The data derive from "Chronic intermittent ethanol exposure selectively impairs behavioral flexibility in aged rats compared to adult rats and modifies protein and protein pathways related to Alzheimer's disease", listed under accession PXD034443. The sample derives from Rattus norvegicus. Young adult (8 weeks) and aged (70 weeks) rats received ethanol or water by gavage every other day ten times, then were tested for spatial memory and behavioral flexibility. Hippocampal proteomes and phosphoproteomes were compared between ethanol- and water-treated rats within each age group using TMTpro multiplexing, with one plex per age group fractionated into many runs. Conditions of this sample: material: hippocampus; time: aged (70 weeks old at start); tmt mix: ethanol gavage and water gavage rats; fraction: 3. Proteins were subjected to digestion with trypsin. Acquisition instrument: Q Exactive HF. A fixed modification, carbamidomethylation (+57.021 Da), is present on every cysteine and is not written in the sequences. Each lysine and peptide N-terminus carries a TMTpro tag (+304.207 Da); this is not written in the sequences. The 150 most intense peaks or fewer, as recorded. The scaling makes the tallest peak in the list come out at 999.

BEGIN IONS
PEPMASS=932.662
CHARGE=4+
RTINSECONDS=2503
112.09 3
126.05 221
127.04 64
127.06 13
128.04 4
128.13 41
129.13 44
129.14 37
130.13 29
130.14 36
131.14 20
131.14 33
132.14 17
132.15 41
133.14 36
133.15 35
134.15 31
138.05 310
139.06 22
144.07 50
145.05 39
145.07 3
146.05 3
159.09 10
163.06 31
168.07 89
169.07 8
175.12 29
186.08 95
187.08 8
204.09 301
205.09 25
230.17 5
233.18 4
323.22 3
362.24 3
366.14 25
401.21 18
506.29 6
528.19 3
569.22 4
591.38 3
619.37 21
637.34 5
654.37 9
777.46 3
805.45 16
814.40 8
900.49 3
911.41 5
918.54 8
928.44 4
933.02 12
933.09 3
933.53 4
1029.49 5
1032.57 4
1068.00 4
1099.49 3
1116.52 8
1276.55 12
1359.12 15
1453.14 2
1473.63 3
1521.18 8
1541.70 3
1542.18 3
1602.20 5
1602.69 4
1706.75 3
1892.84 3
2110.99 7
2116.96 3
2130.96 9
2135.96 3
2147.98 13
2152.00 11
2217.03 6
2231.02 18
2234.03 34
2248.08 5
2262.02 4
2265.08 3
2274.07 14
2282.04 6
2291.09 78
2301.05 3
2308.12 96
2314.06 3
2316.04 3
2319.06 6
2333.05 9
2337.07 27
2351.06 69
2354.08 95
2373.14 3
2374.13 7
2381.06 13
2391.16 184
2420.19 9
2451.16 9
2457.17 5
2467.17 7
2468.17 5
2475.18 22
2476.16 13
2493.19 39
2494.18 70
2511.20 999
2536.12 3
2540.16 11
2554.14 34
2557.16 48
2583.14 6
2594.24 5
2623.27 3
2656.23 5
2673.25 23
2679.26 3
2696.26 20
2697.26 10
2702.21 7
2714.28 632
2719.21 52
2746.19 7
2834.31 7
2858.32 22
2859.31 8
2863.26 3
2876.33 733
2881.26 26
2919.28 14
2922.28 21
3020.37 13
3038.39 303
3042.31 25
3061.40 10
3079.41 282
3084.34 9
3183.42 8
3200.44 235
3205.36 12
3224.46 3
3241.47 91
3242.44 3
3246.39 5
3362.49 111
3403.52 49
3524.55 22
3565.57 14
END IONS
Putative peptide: GGSLWLN(+1419.50)CSTNCPRPER - 90%
Molecular formula: C144[13C]7H244N32[15N]2O70S2; Theoretical neutral mass: 3726.6195 Da; Explained intensity: 65%; Bond coverage: 5 of 16; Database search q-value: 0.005; From protein: Intercellular adhesion molecule 5 (Icam5, D4A435); Taxon: Rattus norvegicus; Measured neutral mass: 3726.619 Da; Residues the ladder does not order: G1-L4, L6-N7, C8-R14, P15-E16
Marked peaks:
ion	m/z
y1	175.12
y3	401.21
y10	1276.55
b4	619.37
b5	805.45
a4	591.38
a5	777.46
oxonium HexNAc fragment	138.05
oxonium HexNAc fragment	144.07
oxonium HexNAc-2H2O	168.07
oxonium HexNAc-H2O	186.08
oxonium HexNAc	204.09
oxonium HexHexNAc	366.14
Y0	2308.12
Y1	2511.20
Y2	2714.28
Y3	2876.33
Y4	3038.39
Y5	3200.44
imm(R-NH3)	112.09
imm(W)	159.09
tag reporter	128.13
tag reporter	129.13
tag reporter	129.14
tag reporter	130.13
tag reporter	130.14
tag reporter	131.14
tag reporter	131.14
tag reporter	132.14
tag reporter	132.15
tag reporter	133.14
tag reporter	133.15
tag reporter	134.15
oxonium HexNAc fragment isotope	139.06
oxonium HexNAc fragment isotope	145.07
oxonium HexNAc-2H2O isotope	169.07
oxonium HexNAc-H2O isotope	187.08
oxonium HexNAc isotope	205.09